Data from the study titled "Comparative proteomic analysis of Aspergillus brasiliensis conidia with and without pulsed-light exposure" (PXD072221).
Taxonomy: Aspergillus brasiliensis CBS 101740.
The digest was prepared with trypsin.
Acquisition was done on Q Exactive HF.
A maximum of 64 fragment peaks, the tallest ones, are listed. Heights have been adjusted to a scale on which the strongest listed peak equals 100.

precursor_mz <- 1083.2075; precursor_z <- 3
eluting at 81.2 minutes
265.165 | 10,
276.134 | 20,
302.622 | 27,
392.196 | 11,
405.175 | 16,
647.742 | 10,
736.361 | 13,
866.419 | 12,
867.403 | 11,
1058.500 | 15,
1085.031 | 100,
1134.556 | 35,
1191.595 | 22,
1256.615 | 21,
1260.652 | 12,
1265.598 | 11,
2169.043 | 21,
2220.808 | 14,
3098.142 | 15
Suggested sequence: LAFQEFMIVPNTASSFSEGLRQGAEVYQK (prob. 0.60)
Precursor neutral mass: 3246.601 Da
Marked peaks: 276.134: internal-FQ, 392.196: internal-FMI, 405.175: internal-FQE, 736.361: b6, 867.403: b7, 1085.031: y20++, 1134.556: y21++, 1256.615: y23++, 2169.043: y20